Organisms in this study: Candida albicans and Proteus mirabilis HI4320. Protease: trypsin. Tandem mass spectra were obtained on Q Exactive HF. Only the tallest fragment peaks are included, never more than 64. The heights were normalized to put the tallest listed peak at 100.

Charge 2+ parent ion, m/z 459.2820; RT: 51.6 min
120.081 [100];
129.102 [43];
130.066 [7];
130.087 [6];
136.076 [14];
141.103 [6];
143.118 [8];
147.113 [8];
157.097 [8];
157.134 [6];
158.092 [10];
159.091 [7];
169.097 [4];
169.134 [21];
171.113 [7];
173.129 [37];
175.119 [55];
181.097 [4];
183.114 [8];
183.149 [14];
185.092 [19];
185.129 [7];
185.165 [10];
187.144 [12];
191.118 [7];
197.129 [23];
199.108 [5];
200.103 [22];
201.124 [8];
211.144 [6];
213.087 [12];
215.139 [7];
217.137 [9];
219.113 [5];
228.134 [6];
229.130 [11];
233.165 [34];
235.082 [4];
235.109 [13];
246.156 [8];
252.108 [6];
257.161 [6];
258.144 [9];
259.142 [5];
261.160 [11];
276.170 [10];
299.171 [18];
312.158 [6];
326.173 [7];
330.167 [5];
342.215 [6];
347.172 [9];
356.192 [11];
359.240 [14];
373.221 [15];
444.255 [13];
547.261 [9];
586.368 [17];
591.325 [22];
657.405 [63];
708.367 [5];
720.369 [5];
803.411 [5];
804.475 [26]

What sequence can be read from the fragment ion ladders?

The precursor is at m/z 459.2820, its charge is 2+, and its neutral mass is 916.549 Da.

Reading from the C-terminal end, the y series starts at water plus a proton (19.018):
y1 175.119: +156.101 = R
y2 246.156: +71.037 = A
y3 359.240: +113.084 = L/I
y5 586.368: +227.128 = a gap, perhaps A + R, or L/I + N, or Q + V
y6 657.405: +71.037 = A
y7 804.475: +147.070 = F
From the final y ion to the full peptide (MH+): 113.08 = L/I

Putting the steps together: LFA{227.128}LAR. This is not a full sequence. Each L may be isoleucine.

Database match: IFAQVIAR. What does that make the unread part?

The gap of 227.128 is QV, calculated 227.127.
Calculated mass 916.549 Da; observed 916.549 Da.

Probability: 98%
Ion assignments:
y1 +R	175.12
y2 +A	246.16
y3 +I	359.24
y5 +QV	586.37
y6 +A	657.41
y7 +F	804.48
b2 +IF	261.16
y1-NH3	158.09
y2-NH3	229.13
y3-NH3	342.22
a2	233.17
internal AQV	299.17
internal FAQ	347.17
imm F	120.08